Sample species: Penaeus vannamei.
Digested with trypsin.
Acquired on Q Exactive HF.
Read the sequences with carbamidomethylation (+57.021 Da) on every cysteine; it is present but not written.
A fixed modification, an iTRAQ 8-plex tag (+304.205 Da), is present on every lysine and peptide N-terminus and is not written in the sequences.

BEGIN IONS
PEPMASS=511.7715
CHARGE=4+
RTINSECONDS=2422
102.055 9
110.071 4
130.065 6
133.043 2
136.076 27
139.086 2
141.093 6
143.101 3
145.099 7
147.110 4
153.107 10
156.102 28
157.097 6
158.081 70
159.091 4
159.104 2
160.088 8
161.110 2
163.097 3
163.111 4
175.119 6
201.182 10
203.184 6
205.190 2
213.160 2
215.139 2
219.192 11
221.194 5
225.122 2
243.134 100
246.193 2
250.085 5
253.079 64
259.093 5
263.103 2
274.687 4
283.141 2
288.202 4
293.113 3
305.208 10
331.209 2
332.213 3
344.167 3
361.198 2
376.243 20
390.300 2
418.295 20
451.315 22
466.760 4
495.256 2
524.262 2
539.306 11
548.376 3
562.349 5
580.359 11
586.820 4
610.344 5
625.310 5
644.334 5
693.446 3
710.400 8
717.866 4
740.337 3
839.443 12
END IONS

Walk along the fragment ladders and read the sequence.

With m/z 511.7715 and charge 4+, the precursor has a neutral mass of 2043.057 Da.

y ions, from the C-terminus, starting at water plus a proton (19.018):
y1 175.119: +156.101 = R
y2 361.198: +186.079 = W
y3 524.262: +163.064 = Y
y4 625.310: +101.048 = T
y5 740.337: +115.027 = D
Gap between the last y ion and the whole peptide (MH+): 1303.73 = unidentified residues

We read the b series from the N-terminus, starting from a proton (1.007):
b1 376.243: +375.236 = A with the terminal +304.21
b2 539.306: +163.063 = Y
b3 610.344: +71.038 = A

The complement of y 740.337 lies 694.39 from b 610.344: unidentified residues

So far the sequence reads AYA[gap 694.39]DTYWR, with masses in place of the unread parts.

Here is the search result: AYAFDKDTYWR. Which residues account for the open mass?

694.39 = FDK[iTRAQ8plex] (calculated 694.396)
The peptide's calculated mass is 2043.068 Da.

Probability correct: 0.99
Ion assignments: y1 +R = 175.119 | y2 +W = 361.198 | y3 +Y = 524.262 | y4 +T = 625.310 | y5 +D = 740.337 | y6++ +K = 586.820 | y7++ +D = 644.334 | y8++ +F = 717.866 | b1 +A = 376.243 | b2 +Y = 539.306 | b3 +A = 610.344 | b7++ = 710.400 | y2-NH3 = 344.167 | immonium Y = 136.076 | immonium W = 159.091